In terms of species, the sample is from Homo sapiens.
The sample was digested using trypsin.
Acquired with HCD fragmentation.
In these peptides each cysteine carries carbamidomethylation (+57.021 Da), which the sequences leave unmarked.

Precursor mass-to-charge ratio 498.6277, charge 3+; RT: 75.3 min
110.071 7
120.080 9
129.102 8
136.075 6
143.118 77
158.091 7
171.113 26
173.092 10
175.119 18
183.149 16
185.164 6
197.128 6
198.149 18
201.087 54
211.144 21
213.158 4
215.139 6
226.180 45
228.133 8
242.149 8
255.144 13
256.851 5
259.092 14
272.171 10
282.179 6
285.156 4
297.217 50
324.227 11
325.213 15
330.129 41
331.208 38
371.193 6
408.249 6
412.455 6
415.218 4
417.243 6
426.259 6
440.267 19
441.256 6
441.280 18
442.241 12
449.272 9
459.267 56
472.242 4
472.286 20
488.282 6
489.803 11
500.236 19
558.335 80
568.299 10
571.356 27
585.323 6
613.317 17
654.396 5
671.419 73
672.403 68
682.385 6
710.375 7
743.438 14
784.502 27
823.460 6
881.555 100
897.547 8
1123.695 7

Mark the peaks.
- 175.119: y(1) +R
- 331.208: y(3) +GV
- 459.267: y(4) +Q
- 558.335: y(5) +V
- 671.419: y(6) +L
- 784.502: y(7) +L
- 881.555: y(8) +P
- 441.280: y(8)^2
- 171.113: b(2) +AV
- 242.149: b(3) +A
- 371.193: b(4) +E
- 500.236: b(5) +Q(+0.98)
- 613.317: b(6) +I
- 710.375: b(7) +P
- 823.460: b(8) +L
- 158.091: y(1)-NH3
- 441.256: y(4)-H2O
- 442.241: y(4)-NH3
- 654.396: y(6)-NH3
- 143.118: a(2)
- 472.242: a(5)
- 585.323: a(6)
- 173.092: internal-AE-CO
- 183.149: internal-IP-CO
- 185.164: internal-LV-CO
- 201.087: internal-AE
- 211.144: internal-IP
- 213.158: internal-LV
- 228.133: internal-VQ
- 259.092: internal-EQ(+0.98)
- 285.156: internal-VQG
- 324.227: internal-IPL
- 330.129: internal-AEQ(+0.98)

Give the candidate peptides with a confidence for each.
1. AVAEQ(+0.98)IPLLVQGVR (very high)

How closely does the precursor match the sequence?
Compared with the calculated m/z (498.6277), the error amounts to 0.0 ppm.

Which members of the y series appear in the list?
y1, y3, y4, y5, y6, y7 and y8.

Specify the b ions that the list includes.
b2, b3, b4, b5, b6, b7 and b8.

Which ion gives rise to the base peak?
For m/z 881.555, the assignment is y(8): the last 8 residues (PLLVQGVR), charge 1+.